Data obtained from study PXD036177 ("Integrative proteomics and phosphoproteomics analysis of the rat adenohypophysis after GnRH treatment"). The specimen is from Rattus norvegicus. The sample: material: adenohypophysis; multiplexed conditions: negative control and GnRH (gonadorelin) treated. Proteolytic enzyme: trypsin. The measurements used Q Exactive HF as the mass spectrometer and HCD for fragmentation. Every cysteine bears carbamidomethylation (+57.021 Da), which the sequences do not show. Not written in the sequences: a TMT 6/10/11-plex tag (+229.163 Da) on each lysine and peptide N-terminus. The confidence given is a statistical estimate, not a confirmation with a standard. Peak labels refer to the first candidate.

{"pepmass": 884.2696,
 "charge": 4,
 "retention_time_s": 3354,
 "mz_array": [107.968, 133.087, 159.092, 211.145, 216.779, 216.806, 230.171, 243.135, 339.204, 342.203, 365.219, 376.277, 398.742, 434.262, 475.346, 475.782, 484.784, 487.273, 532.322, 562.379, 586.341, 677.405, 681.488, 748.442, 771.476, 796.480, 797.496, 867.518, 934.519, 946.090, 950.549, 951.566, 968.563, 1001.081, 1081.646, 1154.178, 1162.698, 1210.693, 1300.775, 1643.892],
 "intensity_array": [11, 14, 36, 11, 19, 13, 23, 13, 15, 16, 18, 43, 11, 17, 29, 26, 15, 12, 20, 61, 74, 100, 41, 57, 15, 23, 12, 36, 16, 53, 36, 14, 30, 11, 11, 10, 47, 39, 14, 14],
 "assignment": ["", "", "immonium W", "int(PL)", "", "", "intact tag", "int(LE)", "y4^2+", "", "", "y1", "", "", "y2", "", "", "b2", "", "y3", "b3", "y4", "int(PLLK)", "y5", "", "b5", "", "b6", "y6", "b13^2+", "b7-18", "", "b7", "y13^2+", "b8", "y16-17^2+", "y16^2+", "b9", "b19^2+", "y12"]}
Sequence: QEVPLATLEPLLKPQLIEEWAN[Deamidated]SVK, 99%
Elemental formula: C155[13C]12H272N33[15N]3O46 | Calculated monoisotopic mass: 3533.0365 Da | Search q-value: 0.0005 | Protein: Neuroserpin (Serpini1, Q9JLD2) | Protein positions: 260-284 | Residues whose order the peaks leave open: Q1-E2, P4-L5, P10-L12, P14-E19